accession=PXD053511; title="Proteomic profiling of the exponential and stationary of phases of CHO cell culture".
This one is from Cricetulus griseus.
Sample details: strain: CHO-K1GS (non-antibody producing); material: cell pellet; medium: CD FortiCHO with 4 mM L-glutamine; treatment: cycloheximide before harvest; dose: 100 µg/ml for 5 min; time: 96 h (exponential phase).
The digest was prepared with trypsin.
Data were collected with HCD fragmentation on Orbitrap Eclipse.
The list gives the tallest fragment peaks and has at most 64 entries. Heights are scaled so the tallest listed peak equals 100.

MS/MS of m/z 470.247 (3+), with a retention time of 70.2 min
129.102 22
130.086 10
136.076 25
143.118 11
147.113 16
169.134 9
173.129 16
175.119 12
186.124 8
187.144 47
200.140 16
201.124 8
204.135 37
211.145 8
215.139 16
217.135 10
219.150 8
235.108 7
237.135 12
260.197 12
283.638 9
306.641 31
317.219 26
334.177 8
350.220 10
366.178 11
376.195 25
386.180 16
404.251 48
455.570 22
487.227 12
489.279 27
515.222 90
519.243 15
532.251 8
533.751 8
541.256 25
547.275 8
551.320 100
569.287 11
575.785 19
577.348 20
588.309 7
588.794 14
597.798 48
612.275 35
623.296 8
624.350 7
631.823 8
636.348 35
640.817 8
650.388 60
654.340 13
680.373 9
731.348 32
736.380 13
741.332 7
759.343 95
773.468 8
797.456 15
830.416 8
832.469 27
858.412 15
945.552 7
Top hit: DRNEPFVFSLGK - high
PTMs: none
Elemental formula: C64H97N17O19
Theoretical neutral mass: 1407.7147 Da
Backbone bonds with an ion: 9 of 11
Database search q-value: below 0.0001
Labelled peaks: 147.113 -> y(1) +K, 204.135 -> y(2) +G, 317.219 -> y(3) +L, 404.251 -> y(4) +S, 551.320 -> y(5) +F, 650.388 -> y(6) +V, 797.456 -> y(7) +F, 386.180 -> b(3) +DRN, 515.222 -> b(4) +E, 612.275 -> b(5) +P, 306.641 -> b(5)++, 759.343 -> b(6) +F, 858.412 -> b(7) +V, 129.102 -> y(1)-H2O, 130.086 -> y(1)-NH3, 186.124 -> y(2)-H2O, 741.332 -> b(6)-H2O, 623.296 -> b(11)-NH3++, 487.227 -> a(4), 731.348 -> a(6), 830.416 -> a(7), 173.129 -> int. SL-CO, 201.124 -> int. SL, 235.108 -> int. FS, 334.177 -> int. VFS